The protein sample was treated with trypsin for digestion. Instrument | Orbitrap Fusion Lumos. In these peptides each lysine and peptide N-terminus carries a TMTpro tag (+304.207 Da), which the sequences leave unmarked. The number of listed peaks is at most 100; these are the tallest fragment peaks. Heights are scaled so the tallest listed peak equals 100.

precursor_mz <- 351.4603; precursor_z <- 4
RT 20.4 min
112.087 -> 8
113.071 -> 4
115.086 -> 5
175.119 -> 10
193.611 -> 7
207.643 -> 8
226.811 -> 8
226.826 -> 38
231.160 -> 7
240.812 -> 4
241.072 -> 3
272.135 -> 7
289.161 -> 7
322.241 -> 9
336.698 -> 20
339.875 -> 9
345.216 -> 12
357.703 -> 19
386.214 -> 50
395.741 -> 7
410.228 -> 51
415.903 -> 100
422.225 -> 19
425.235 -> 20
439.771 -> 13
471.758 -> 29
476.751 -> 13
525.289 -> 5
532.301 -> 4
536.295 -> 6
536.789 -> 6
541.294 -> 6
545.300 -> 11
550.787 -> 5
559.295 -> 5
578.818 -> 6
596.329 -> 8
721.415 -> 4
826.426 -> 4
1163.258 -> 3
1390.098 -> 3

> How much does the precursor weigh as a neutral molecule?
In daltons, 1401.812, from (m/z − 1.00728) × 4.

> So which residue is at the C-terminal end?
R, that is, arginine.

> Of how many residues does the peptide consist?
9 residues.

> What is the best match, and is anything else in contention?
* RVQ[Deamidated]TARPNR, 99%

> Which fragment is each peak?
175.119 is y1 | 289.161 is y2 | 386.214 is y3 | 193.611 is y3++ | 357.703 is y6++ | 422.225 is y7++ | 471.758 is y8++ | 231.160 is b1++ | 345.216 is b3++ | 395.741 is b4++ | 339.875 is b6+++ | 272.135 is y2-NH3 | 525.289 is y4-NH3 | 596.329 is y5-NH3 | 112.087 is imm R-NH3

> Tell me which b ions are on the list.
b1, b3, b4 and b6.

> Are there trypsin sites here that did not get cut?
It contains 1, located after R1.